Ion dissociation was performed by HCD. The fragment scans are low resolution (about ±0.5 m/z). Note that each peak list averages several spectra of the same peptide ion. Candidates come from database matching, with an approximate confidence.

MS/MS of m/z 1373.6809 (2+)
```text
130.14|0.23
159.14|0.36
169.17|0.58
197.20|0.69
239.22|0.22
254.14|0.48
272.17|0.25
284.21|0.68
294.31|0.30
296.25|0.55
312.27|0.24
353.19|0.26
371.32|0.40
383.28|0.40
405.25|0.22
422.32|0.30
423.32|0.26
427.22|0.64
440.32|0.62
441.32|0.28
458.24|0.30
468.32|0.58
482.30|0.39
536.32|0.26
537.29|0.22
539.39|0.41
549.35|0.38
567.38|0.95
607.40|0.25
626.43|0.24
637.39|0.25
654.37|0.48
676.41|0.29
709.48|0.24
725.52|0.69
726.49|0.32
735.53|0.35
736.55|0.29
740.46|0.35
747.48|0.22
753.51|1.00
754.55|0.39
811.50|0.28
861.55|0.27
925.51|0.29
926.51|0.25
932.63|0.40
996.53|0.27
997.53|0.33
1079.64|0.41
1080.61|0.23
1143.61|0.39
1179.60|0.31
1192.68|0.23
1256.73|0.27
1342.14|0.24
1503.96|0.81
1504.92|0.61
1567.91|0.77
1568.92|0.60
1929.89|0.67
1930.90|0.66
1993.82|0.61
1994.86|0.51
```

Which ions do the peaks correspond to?
130.14 → y1-NH3
284.21 → b2
294.31 → y2
353.19 → b3-H2O
371.32 → b3
405.25 → y3-NH3
422.32 → y3
440.32 → b4-H2O
458.24 → b4
536.32 → y4
626.43 → a6
637.39 → b6-NH3
654.37 → b6
725.52 → a7
735.53 → b7-H2O
740.46 → y6
753.51 → b7
754.55 → b7 13C
811.50 → y7
925.51 → y8
996.53 → y9
997.53 → y18++
1143.61 → y10
1179.60 → b11
1256.73 → y11
1567.91 → y14
1568.92 → y14 13C

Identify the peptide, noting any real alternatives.
WPSSPVVPVDDPTLLFANAGM(+15.99)NQFK
ID confidence: almost certain

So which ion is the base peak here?
The m/z 753.51 peak is b7, meaning the first 7 residues (WPSSPVV), charge 1+.

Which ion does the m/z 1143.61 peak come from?
Assignment for m/z 1143.61: y10, i.e. the last 10 residues (FANAGMNQFK), charge 1+.